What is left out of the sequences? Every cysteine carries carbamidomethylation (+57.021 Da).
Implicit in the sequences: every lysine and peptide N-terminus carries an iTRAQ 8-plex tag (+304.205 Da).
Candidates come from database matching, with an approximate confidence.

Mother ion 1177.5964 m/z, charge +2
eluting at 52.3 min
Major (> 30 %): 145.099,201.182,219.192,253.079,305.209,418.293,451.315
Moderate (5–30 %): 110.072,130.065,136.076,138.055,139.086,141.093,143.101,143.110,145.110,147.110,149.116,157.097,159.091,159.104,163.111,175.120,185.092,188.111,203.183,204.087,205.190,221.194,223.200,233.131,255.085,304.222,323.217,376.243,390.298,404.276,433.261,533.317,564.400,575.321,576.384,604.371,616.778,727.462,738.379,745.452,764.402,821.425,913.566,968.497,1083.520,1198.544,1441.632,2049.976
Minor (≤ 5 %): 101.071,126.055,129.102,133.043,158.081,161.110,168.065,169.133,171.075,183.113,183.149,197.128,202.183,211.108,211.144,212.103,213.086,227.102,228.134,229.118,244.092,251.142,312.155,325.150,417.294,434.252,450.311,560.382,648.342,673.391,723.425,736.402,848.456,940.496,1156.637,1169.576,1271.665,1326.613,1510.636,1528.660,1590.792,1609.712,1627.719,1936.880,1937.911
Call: IWCGFDDQDSVYLK
Est. probability: 0.99
Other candidates: none
Modified residues: only the fixed ones
Chemical formula: C93[13C]14H160N24[15N]2O31S
Monoisotopic mass: 2353.1874 Da
Error: -3.9 ppm
Source protein: Chitinase 4 (C7M84_014264, A0A3R7Q3K5)
Residues: 340-353
Taxon: Penaeus vannamei
Stretches of unproven order: none
Peaks accounted for: 451.32 y1 | 564.40 y2 | 727.46 y3 | 913.57 y5 | 1156.64 y7 | 1271.67 y8 | 1590.79 y11 | 1936.88 y13 | 418.29 b1 | 604.37 b2 | 764.40 b3 | 821.43 b4 | 968.50 b5 | 1083.52 b6 | 1198.54 b7 | 1326.61 b8 | 1441.63 b9 | 1528.66 b10 | 1627.72 b11 | 1510.64 b10-H2O | 1609.71 b11-H2O | 390.30 a1 | 576.38 a2 | 736.40 a3 | 940.50 a5 | 101.07 Q immonium | 133.04 C(cam) immonium | 136.08 Y immonium | 159.09 W immonium | 305.21 cleaved tag

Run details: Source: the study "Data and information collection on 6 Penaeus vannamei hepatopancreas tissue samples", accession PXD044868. Taxon: Penaeus vannamei. The sample: material: hepatopancreas; treatment: white spot syndrome virus infection; time: 12 h post infection. enzyme=trypsin. The spectra were recorded on Q Exactive HF.